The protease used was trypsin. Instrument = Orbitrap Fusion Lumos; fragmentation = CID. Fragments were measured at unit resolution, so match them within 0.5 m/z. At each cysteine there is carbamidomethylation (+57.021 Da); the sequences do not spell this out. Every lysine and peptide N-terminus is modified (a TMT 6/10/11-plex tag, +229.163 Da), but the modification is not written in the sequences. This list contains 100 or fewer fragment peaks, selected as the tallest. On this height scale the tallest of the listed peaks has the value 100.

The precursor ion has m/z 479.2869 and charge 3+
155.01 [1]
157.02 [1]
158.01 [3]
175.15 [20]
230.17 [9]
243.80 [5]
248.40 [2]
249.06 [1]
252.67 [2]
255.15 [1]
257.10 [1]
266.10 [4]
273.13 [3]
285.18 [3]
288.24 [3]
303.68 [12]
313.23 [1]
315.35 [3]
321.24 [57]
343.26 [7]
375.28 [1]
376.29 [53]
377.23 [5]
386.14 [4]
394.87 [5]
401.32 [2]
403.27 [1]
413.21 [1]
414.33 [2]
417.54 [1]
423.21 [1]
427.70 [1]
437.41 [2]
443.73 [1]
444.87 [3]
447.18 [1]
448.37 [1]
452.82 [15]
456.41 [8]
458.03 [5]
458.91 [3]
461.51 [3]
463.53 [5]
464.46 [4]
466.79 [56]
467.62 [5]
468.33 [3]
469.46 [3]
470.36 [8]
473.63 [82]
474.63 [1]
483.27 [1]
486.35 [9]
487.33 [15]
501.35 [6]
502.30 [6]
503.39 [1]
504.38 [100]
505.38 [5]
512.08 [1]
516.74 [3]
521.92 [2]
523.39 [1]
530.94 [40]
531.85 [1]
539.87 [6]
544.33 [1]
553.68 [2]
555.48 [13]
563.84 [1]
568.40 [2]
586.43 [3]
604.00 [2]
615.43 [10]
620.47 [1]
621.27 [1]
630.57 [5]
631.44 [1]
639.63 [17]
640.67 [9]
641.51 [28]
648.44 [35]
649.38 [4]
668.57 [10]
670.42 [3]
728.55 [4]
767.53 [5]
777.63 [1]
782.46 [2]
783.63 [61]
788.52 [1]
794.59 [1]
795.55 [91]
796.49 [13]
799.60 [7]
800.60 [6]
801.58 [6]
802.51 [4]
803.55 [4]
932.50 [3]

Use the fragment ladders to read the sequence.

At charge 3+, a precursor m/z of 479.2869 gives a neutral mass of 1434.839 Da.

y series, read from the C-terminus, beginning at water plus a proton (19.018):
y1 376.29: +357.27 = K(+229.16)
y2 504.38: +128.09 = Q
y3 641.51: +137.13 = H
Remaining mass between the last y ion and MH+: 794.34 = residues not identified by this step

Series: b; read from: N-terminus; start: a proton (1.007):
b? 501.35: +500.34 = a gap that could be D + R, after taking off the terminal +229.16
b? 648.44: +147.09 = F
b? 795.55: +147.11 = F
b? 932.50: +136.95 = H
Last b ion to whole peptide (MH+, less water): 485.34 = a gap that could be K(+229.16) + Q

These steps get as far as [500.34 Da]FFHQK, leaving the gaps open.

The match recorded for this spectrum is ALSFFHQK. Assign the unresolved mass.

Gap 500.34 -> [TMT6plex]-ALS (500.316)
Peptide mass: 1434.839 Da (calculated).

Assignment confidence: confident
Ion assignments:
y2	504.38
b5	795.55
prec-H2O(3+)	473.63
y3(2+)	321.24
b6(2+)	466.79
y1	376.29
b7(2+)	530.94
b4	648.44
y3	641.51
y2-NH3	487.33
b5 iso1	796.49
y2-H2O	486.35
b3	501.35
y4(2+)	394.87
y2 iso1	505.38
y1 iso1	377.23
b4 iso1	649.38
y5(2+)	468.33
b6	932.50